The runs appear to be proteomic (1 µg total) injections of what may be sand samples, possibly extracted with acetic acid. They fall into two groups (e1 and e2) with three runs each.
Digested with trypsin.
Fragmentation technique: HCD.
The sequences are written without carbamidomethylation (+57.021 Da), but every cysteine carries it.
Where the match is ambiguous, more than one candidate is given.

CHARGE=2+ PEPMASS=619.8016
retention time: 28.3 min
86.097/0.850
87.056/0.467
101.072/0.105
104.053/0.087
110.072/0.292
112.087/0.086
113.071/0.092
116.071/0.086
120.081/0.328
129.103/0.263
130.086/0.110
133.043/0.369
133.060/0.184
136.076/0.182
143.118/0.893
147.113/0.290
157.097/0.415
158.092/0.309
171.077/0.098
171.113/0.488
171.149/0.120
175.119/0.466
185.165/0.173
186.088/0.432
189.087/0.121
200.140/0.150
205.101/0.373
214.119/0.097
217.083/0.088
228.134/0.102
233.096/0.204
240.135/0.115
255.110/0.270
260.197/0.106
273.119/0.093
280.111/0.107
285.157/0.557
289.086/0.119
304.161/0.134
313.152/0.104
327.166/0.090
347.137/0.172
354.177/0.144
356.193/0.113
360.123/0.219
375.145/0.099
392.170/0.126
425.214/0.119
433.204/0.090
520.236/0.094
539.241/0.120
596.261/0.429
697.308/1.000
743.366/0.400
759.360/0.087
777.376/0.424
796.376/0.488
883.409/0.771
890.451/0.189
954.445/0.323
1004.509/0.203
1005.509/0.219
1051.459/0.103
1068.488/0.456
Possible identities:
- AVNASVTGFGCR: 99%
Elemental formula: C51H83N17O17S
Bond coverage: 9 of 11
Precursor neutral mass: 1237.589 Da
Annotated peaks: 87.056 = imm N, 112.087 = imm R-NH3, 120.081 = imm F, 133.043 = imm C(cam), 143.118 = a2+, 158.092 = y1-NH3+, 171.113 = b2+, 175.119 = y1+, 186.088 = internal NA, 214.119 = internal VN, 255.110 = internal NAS-H2O, 273.119 = internal NAS, 285.157 = b3+, 356.193 = b4+, 375.145 = y3-NH3+, 392.170 = y3+, 425.214 = b5-H2O+, 433.204 = y8-H2O++, 539.241 = y4+, 596.261 = y5+, 697.308 = y6+, 796.376 = y7+, 883.409 = y8+, 954.445 = y9+, 1051.459 = y10-NH3+, 1068.488 = y10+